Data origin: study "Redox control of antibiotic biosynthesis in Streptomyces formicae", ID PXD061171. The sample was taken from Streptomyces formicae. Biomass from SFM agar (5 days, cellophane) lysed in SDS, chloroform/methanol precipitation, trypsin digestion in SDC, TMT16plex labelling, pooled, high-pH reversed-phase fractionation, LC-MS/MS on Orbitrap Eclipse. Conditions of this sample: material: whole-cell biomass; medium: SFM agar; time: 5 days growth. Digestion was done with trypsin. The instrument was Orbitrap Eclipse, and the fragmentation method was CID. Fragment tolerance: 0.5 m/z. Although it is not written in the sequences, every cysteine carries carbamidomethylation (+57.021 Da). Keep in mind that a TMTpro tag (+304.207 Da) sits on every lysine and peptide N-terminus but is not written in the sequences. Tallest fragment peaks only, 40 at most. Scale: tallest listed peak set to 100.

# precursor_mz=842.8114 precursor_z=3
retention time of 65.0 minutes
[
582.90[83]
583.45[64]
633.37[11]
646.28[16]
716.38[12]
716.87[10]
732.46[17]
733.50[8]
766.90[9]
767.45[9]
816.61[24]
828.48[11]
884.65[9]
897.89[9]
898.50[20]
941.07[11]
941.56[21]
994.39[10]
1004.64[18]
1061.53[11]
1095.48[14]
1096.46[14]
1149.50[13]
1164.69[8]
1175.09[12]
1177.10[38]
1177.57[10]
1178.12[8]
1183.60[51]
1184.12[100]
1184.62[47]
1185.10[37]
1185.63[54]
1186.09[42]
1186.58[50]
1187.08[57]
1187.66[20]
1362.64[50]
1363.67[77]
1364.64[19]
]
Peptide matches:
1. TNLVKPGLTYANPASTDR (90%)
Monoisotopic mass: 2525.4099 Da
Precursor error: +1.0 ppm
Protein match: Putative secreted solute-binding protein (KY5_6176, A0A291QI87)
Protein positions: 237-254
Organism: Streptomyces formicae
Order not shown by the fragments: N2-V4, P6-L8, Y10-N12, P13-D17
Peak assignments: 582.90 [b5²⁺] | 633.37 [b3 or y12²⁺] | 646.28 [y6] | 716.38 [b8²⁺] | 732.46 [b4] | 733.50 [b4 iso1] | 767.45 [b9²⁺] | 897.89 [y14²⁺] | 941.07 [b12²⁺] | 994.39 [y9] | 1061.53 [y17²⁺] | 1095.48 [y10] | 1164.69 [b5] | 1177.10 [b17²⁺] | 1362.64 [y13]